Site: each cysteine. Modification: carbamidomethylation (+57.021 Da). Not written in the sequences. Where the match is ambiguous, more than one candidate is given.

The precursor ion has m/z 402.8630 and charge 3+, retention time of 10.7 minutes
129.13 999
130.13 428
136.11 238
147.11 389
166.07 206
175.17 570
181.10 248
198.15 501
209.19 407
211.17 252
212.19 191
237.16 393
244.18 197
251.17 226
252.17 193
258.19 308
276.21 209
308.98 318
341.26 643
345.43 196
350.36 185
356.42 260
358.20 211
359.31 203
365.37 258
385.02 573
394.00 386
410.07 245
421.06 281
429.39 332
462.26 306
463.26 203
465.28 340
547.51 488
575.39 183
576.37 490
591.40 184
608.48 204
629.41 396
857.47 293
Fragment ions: {"147.11": "y1 +K", "276.21": "y2 +E", "462.26": "y4 +GE", "591.40": "y5 +E", "857.47": "y7 +HE", "429.39": "y7++", "547.51": "y9++ +HV", "365.37": "y9+++", "251.17": "b2 +IH", "350.36": "b3 +V", "244.18": "b4++ +H", "308.98": "b5++ +E", "129.13": "y1-H2O"}
Ranking:
1. IHVHEEGEEK (0.99)
PTMs: none
Calculated monoisotopic mass: 1205.5677 Da
Intensity explained: 33%
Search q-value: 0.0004
Organism: Exaiptasia diaphana
Precursor neutral mass: 1205.567 Da
Residues whose order the peaks leave open: G7-E8

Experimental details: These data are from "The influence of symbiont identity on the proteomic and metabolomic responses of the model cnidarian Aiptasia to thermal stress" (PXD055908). The sample comes from Exaiptasia diaphana. Enzyme used for proteolysis: trypsin. The fragmentation method was HCD, and the measurements were made on Orbitrap Fusion Lumos. Expect fragment mass errors of up to 0.5 m/z.